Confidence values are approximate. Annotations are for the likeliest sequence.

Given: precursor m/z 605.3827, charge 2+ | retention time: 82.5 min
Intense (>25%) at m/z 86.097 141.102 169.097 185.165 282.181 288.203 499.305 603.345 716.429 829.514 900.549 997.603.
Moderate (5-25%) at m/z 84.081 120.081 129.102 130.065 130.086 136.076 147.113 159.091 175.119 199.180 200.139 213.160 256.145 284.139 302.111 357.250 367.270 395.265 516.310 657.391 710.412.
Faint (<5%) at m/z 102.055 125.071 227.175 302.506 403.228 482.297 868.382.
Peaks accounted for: [(175.119, "y1"), (288.203, "y2"), (403.228, "y3"), (516.310, "y4"), (603.345, "y5"), (716.429, "y6"), (829.514, "y7"), (900.549, "y8"), (997.603, "y9"), (499.305, "y9++"), (213.160, "b2"), (185.165, "a2"), (141.102, "int PA-CO"), (169.097, "int PA"), (199.180, "int LI-CO"), (227.175, "int LI"), (282.181, "int PAL"), (395.265, "int PALI"), (482.297, "int PALIS"), (86.097, "imm L/I")]
Likeliest peptide: LVPALISLDLR, 99%
Molecular formula: C56H100N14O15
Error: +1.3 ppm
Bonds covered: 9 of 10
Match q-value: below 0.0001
Measured neutral mass: 1208.751 Da
Order not fixed by the main ion series: L1-V2

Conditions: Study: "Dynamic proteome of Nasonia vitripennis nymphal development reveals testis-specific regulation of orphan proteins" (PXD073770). This one is from Nasonia vitripennis. Protein digestion was performed with trypsin. Analysis was carried out on Q Exactive HF.